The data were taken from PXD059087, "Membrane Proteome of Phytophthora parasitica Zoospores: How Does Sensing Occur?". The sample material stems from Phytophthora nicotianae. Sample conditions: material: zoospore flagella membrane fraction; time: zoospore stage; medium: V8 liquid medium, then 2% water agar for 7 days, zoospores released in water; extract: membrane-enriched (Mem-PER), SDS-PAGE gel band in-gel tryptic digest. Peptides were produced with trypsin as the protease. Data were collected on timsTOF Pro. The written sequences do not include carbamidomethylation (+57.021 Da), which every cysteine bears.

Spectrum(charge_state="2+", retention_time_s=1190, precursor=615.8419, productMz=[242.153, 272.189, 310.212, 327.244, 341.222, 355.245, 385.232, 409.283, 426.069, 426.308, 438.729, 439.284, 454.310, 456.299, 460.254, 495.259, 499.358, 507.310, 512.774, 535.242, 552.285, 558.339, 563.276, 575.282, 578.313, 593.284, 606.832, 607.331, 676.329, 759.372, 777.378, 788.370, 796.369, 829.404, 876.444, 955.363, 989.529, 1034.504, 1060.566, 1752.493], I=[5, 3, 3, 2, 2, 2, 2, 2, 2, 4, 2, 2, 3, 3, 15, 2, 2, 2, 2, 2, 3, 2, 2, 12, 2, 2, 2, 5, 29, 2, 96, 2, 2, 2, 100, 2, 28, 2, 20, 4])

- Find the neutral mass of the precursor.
  The neutral mass is 1229.669 Da, from (m/z − 1.00728) × 2.

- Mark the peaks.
  y8 (876.444) | y7 (777.378) | y6 (676.329) | y9 (989.529) | y10 (1060.566) | y4 (460.254) | y5 (575.282) | b3 (242.153) | p-NH3++ (607.331) | a5 (426.308) | b5 (454.310) | y8++ (438.729) | p-H2O++ (606.832) | y7-H2O (759.372)

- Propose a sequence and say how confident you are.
  GIAIVTTDTSPR
Confidence: 0.99

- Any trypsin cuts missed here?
  None present.

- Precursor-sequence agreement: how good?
  Referenced to the computed m/z of 615.8381, the error is +6.2 ppm.